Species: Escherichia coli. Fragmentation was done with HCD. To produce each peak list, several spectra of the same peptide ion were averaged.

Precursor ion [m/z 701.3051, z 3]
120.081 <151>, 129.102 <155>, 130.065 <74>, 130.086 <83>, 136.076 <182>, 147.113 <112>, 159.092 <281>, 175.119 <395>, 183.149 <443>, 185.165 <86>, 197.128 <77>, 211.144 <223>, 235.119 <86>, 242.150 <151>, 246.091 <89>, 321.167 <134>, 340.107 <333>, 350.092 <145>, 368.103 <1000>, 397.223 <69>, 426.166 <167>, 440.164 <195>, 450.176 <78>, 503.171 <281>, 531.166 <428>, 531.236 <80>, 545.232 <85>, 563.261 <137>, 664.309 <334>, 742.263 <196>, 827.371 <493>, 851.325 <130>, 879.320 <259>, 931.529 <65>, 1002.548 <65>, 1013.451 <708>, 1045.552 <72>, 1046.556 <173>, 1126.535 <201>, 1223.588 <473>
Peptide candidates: {"C(+39.99)SHYPNHPLWYTLC(+57.02)DR": 0.99}
Modifications: cyclised carbamidomethylation on C1 and carbamidomethylation on C14
Explained intensity: 81%
Bond coverage: 11 of 15
From protein: Beta-galactosidase (lacZ, P00722)
Fragment matches: imm(Y) = 136.076, imm(W) = 159.092, y1 = 175.119, internal-PL-CO = 183.149, internal-PL = 211.144, internal-HP = 235.119, a3 = 340.107, b3-H2O = 350.092, b3 = 368.103, internal-PLW = 397.223, b7++ = 440.164, y3 = 450.176, a4 = 503.171, b4 = 531.166, b9++ = 545.232, y4 = 563.261, y5 = 664.309, b6 = 742.263, y6 = 827.371, a7 = 851.325, b7 = 879.320, y7 = 1013.451, y8 = 1126.535, y9 = 1223.588